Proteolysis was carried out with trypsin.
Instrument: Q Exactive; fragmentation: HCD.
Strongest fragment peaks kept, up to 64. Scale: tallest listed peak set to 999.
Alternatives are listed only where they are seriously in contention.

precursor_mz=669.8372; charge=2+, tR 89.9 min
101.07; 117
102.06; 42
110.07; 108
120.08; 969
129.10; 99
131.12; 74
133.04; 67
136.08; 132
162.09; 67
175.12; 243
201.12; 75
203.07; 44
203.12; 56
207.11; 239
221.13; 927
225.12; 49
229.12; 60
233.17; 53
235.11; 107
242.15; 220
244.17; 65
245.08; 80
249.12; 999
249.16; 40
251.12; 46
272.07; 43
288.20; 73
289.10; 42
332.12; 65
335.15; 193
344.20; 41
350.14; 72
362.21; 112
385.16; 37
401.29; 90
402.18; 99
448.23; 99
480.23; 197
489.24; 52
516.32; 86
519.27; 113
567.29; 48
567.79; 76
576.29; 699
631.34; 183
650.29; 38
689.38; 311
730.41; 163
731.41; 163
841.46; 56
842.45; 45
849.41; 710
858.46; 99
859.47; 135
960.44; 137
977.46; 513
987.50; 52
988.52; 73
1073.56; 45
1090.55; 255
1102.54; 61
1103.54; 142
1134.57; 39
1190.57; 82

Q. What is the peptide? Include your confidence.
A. TFIQC[Carbamidomethyl]IGAIC[Carbamidomethyl]R
Assignment confidence: confident

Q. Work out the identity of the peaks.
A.
- y1, 175.12
- y2, 335.15
- y3, 448.23
- y4, 519.27
- y5, 576.29
- y6, 689.38
- y7, 849.41
- y8, 977.46
- y8(2+), 489.24
- y9, 1090.55
- b2, 249.12
- b3, 362.21
- b5, 650.29
- y8-NH3, 960.44
- b3-H2O, 344.20
- b9-NH3, 987.50
- a2, 221.13
- IQ internal, 242.15
- QC[Carbamidomethyl] internal, 289.10
- IQC[Carbamidomethyl] internal, 402.18
- immonium Q, 101.07
- immonium F, 120.08
- immonium C(cam), 133.04

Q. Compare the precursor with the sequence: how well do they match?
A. The theoretical m/z is 669.8365, which gives an error of +1.1 ppm.

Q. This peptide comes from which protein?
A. Cullin-associated NEDD8-dissociated protein 1 (NEMVEDRAFT_v1g128552, A7SR99), residues 236 to 246.

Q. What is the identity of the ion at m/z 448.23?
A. At m/z 448.23 the ion is y3, which denotes the last 3 residues (ICR), charge 1+.